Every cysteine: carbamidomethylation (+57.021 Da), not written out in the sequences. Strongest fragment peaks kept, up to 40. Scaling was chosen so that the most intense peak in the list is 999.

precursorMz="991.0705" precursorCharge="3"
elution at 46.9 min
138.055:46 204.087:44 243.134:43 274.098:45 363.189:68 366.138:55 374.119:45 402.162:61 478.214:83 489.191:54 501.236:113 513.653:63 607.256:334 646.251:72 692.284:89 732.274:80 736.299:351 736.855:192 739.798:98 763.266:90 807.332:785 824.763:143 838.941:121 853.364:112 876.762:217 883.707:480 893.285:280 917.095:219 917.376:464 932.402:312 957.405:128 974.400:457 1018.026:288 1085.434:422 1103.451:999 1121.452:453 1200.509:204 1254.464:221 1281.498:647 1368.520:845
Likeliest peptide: LEEEGSSNAGEVSGEQSCEGQAEEDSEK (prob. 90%)
Mods: only the fixed ones
Chemical formula: C114H179N33O58S
Calculated monoisotopic mass: 2970.1792 Da
Cleavages seen: 12 of 27
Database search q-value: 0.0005
Order not shown by the fragments: L1-E2, E3-A9, V12-Q16, E19-Q21, S26-K28
Assigned peaks:
138.055:46[?] 204.087:44[?] 243.134:43[b2] 274.098:45[?] 363.189:68[y3] 366.138:55[?] 374.119:45[int(EED)] 402.162:61[int(SGEQ)] 478.214:83[y4] 489.191:54[?] 501.236:113[?] 513.653:63[?] 607.256:334[y5] 646.251:72[?] 692.284:89[?] 732.274:80[?] 736.299:351[y6] 736.855:192[?] 739.798:98[y13-H2O^2] 763.266:90[?] 807.332:785[y7] 824.763:143[?] 838.941:121[?] 853.364:112[?] 876.762:217[?] 883.707:480[?] 893.285:280[?] 917.095:219[?] 917.376:464[b9] 932.402:312[?] 957.405:128[?] 974.400:457[b10] 1018.026:288[?] 1085.434:422[b11-H2O] 1103.451:999[b11] 1121.452:453[y10] 1200.509:204[?] 1254.464:221[?] 1281.498:647[y11] 1368.520:845[y12]

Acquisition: The study's record names Homo sapiens and Toxoplasma gondii RH. Sample conditions: strain: RH AP2XII-1 mAID / AP2XI-2 mAID; material: infected human foreskin fibroblast cells; genotype: AP2XII-1 and AP2XI-2 conditional double knockdown (auxin-inducible degron); treatment: indole-3-acetic acid (AP2 depletion); time: 48 h; medium: DMEM with 10% fetal bovine serum. The enzyme used for digestion was trypsin. Source instrument: Q Exactive HF.